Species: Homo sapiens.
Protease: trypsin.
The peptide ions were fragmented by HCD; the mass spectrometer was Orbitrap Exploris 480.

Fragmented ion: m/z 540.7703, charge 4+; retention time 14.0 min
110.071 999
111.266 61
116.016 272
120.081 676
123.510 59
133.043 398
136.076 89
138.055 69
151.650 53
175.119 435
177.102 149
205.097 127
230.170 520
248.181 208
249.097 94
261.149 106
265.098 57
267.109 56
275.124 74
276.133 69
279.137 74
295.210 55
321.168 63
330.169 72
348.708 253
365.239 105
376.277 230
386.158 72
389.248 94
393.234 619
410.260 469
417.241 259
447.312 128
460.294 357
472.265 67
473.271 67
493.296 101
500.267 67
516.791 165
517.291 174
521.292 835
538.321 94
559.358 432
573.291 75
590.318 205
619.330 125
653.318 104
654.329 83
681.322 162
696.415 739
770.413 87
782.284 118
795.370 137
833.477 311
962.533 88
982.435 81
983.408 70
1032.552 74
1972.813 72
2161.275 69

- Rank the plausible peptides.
  1. (+229.16)-YQC(+57.02)NEGFAQHHVATIR | 99%

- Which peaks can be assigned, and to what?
  110.071 → immonium H
120.081 → immonium F
133.043 → immonium C(cam)
136.076 → immonium Y
175.119 → y1+
177.102 → GF-CO internal
205.097 → GF internal
230.170 → whole tag
275.124 → HH internal
276.133 → GFA internal
348.708 → y6++
365.239 → a1+
389.248 → y3+
393.234 → b1+
417.241 → y7++
460.294 → y4+
472.265 → y8-H2O++
493.296 → a2+
516.791 → y9++
517.291 → y9++ isotope
521.292 → b2+
559.358 → y5+
590.318 → y10++
653.318 → a3+
681.322 → b3+
696.415 → y6+
795.370 → b4+
833.477 → y7+
1032.552 → y9+

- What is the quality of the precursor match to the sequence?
  Expected m/z 540.7706; deviation -0.6 ppm.